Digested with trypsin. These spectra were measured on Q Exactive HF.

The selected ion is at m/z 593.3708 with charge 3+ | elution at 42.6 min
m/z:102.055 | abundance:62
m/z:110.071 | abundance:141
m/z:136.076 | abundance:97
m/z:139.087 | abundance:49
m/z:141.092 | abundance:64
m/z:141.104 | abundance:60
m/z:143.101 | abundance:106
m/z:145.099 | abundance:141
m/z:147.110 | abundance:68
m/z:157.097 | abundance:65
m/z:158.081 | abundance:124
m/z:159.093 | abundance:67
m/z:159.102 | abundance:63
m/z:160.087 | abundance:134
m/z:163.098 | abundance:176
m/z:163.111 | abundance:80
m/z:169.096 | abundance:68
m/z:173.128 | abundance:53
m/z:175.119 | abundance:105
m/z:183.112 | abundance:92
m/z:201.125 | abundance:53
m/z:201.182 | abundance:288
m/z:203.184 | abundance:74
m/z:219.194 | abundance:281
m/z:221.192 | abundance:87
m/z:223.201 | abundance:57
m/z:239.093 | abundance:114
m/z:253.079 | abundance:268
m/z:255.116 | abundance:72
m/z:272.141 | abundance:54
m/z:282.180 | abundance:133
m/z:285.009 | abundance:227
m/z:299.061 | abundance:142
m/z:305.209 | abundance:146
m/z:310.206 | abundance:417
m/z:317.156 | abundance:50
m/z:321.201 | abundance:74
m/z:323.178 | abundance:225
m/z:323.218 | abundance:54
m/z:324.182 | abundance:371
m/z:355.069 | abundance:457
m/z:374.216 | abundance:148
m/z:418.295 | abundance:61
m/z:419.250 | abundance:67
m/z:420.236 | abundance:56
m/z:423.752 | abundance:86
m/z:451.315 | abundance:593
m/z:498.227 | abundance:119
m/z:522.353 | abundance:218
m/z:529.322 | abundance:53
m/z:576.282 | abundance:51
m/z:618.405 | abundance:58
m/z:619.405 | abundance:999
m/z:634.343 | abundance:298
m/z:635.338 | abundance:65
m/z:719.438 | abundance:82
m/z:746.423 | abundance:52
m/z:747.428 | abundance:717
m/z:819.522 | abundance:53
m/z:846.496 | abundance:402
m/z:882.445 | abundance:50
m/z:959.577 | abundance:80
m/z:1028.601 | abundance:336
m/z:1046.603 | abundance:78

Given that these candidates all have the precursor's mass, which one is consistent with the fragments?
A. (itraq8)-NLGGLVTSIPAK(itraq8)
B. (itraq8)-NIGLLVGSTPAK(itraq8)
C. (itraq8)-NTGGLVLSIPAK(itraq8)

The answer is C.

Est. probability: 0.99
Fragment matches:
ion	m/z
y1	451.315
y2	522.353
y3	619.405
y3++	310.206
y5	819.522
b1	419.250
b4	634.343
b5	747.428
b6	846.496
b7	959.577
b8	1046.603
b8-H2O	1028.601
int PA	169.096
int IPA	282.180
cleaved tag	305.209